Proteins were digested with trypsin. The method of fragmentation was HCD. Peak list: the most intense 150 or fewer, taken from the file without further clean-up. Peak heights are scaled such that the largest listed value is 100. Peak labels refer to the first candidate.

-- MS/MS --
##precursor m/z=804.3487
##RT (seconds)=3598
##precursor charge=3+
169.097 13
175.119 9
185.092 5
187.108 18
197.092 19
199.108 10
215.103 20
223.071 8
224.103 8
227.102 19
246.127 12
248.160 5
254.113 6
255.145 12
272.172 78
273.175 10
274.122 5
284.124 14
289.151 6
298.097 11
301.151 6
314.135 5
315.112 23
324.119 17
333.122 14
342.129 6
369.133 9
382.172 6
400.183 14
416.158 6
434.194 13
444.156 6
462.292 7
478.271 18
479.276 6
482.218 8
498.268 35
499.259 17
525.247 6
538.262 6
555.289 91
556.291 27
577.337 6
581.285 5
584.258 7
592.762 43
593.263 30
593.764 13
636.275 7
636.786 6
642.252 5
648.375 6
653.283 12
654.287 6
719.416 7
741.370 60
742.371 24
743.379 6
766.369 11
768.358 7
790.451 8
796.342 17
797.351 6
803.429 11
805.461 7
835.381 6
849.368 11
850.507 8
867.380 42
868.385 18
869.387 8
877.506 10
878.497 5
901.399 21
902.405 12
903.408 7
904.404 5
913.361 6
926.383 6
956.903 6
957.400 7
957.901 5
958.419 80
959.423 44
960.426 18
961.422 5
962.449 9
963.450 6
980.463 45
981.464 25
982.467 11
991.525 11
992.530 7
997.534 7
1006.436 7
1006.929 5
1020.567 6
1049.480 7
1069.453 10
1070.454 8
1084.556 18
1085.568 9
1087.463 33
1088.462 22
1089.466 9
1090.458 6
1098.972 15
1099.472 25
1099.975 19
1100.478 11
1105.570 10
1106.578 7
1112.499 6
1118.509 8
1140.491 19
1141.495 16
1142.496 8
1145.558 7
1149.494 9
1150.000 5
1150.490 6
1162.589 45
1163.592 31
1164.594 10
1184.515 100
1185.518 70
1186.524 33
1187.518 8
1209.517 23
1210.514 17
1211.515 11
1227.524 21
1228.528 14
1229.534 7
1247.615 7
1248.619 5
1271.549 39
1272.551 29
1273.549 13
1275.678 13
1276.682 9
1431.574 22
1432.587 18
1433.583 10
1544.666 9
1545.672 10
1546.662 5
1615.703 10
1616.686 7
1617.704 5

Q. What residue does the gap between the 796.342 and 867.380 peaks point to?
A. The gap is 71.038, which matches alanine (A), residue mass 71.037.

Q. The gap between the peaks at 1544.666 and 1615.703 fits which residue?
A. A difference of 71.037 is observed; it matches alanine (A), residue mass 71.037.

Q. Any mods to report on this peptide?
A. Yes - acetylation on the N-terminus, carbamidomethylation on C6, carbamidomethylation on C10 and carbamidomethylation on C15.

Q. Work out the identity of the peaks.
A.
175.119 y1
185.092 internal-SP
187.108 a2
197.092 b2-H2O
199.108 internal-PE-CO
215.103 b2
227.102 internal-PE
246.127 internal-LC[Carbamidomethyl]-CO
254.113 b3-H2O
255.145 y2-NH3
272.172 y2
273.175 y2 M+1
274.122 internal-LC[Carbamidomethyl]
284.124 internal-PEG
298.097 internal-C[Carbamidomethyl]H
314.135 internal-SPE
369.133 internal-C[Carbamidomethyl]HA
382.172 b4-H2O
400.183 b4
434.194 b8^2
444.156 internal-PEGC[Carbamidomethyl]
482.218 internal-C[Carbamidomethyl]HAL
498.268 y4
538.262 y5-NH3
555.289 y5
556.291 y5 M+1
592.762 y10^2
593.263 y10^2 M+1
593.764 y10^2 M+2
636.275 y11^2
642.252 b6-NH3
741.370 y6
742.371 y6 M+1
743.379 y6 M+2
796.342 b7
797.351 b7 M+1
849.368 b8-H2O
867.380 b8
868.385 b8 M+1
869.387 b8 M+2
901.399 y7
902.405 y7 M+1
903.408 y7 M+2
904.404 y7 M+3
956.903 y16^2
957.400 y16^2 M+1
957.901 y16^2 M+2
958.419 y8
959.423 y8 M+1
960.426 y8 M+2
961.422 y8 M+3
962.449 b9-H2O
963.450 b9-H2O M+1
980.463 b9
981.464 b9 M+1
982.467 b9 M+2
1006.436 y17^2
1006.929 y17^2 M+1
1069.453 y9-H2O
1070.454 y9-H2O M+1
1087.463 y9
1088.462 y9 M+1
1089.466 y9 M+2
1098.972 y19^2
1099.472 y19^2 M+1
1099.975 y19^2 M+2
1100.478 y19^2 M+3
1112.499 a10
1140.491 b10
1141.495 b10 M+1
1142.496 b10 M+2
1149.494 y20^2
1150.000 y20^2 M+1
1184.515 y10
1185.518 y10 M+1
1186.524 y10 M+2
1187.518 y10 M+3
1209.517 b11-H2O
1210.514 b11-H2O M+1
1211.515 b11-H2O M+2
1227.524 b11
1228.528 b11 M+1
1229.534 b11 M+2
1271.549 y11
1272.551 y11 M+1
1273.549 y11 M+2
1431.574 y12
1432.587 y12 M+1
1433.583 y12 M+2
1544.666 y13
1545.672 y13 M+1
1546.662 y13 M+2
1615.703 y14

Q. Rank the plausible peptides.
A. [Acetyl]-ATGQVC[Carbamidomethyl]HALC[Carbamidomethyl]SPEGC[Carbamidomethyl]WGPEPR - almost certain

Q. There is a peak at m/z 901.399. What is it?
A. Assignment for m/z 901.399: y7, i.e. the last 7 residues (CWGPEPR), charge 1+.

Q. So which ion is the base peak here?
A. Identity of m/z 1184.515: y10 - the last 10 residues (PEGCWGPEPR), charge 1+.

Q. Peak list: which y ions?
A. y1, y2, y4, y5, y6, y7, y8, y9, y10, y11, y12, y13, y14, y16, y17, y19 and y20.

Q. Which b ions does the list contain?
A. b2, b4, b7, b8, b9, b10 and b11.